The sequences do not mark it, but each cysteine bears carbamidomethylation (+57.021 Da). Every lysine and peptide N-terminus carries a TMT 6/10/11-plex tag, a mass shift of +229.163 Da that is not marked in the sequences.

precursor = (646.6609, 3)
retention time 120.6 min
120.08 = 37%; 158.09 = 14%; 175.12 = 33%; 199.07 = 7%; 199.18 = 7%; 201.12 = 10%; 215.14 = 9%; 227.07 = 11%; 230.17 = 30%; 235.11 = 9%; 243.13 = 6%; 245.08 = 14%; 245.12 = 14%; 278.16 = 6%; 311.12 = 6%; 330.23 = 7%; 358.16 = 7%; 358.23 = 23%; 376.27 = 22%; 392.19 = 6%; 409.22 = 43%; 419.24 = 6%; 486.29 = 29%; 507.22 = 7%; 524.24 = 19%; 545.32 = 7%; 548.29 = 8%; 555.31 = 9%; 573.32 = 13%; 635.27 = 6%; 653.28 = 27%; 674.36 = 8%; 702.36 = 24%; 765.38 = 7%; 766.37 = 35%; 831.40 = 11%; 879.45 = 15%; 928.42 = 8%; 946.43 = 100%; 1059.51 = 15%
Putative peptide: QQSEEDLLLQ[Deamidated]DFSR (confidence 0.99)
Modifications: deamidation on Q10; Explained intensity: 88%; Cleavages seen: 12 of 13; Protein's organism: Homo sapiens; Precursor neutral mass: 1936.961 Da; Order not fixed by the main ion series: F12-S13
Identified fragments:
120.08 = 37% imm F; 158.09 = 14% y1-NH3; 175.12 = 33% y1; 199.07 = 7% n/a; 199.18 = 7% n/a; 201.12 = 10% n/a; 215.14 = 9% int(LQ[Deamidated]-CO); 227.07 = 11% int(ED-H2O); 230.17 = 30% tag ion; 235.11 = 9% int(FS); 243.13 = 6% int(LQ[Deamidated]); 245.08 = 14% int(ED); 245.12 = 14% y2-NH3; 278.16 = 6% n/a; 311.12 = 6% n/a; 330.23 = 7% a1; 358.16 = 7% int(EDL); 358.23 = 23% b1; 376.27 = 22% n/a; 392.19 = 6% y3-NH3; 409.22 = 43% y3; 419.24 = 6% n/a; 486.29 = 29% b2; 507.22 = 7% y4-NH3; 524.24 = 19% y4; 545.32 = 7% a3; 548.29 = 8% n/a; 555.31 = 9% b3-H2O; 573.32 = 13% b3; 635.27 = 6% y5-H2O; 653.28 = 27% y5; 674.36 = 8% a4; 702.36 = 24% b4; 765.38 = 7% n/a; 766.37 = 35% y6; 831.40 = 11% b5; 879.45 = 15% y7; 928.42 = 8% b6-H2O; 946.43 = 100% b6; 1059.51 = 15% b7

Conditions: Sample source (organism): Homo sapiens. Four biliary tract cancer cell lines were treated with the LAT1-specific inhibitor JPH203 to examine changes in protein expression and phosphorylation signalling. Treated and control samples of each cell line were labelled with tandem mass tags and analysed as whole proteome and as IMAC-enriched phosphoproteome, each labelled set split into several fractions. Sample conditions: strain: HuCCT1; material: biliary tract cancer cells; extract: whole proteome. Proteins were digested with trypsin. Data acquired on Q Exactive.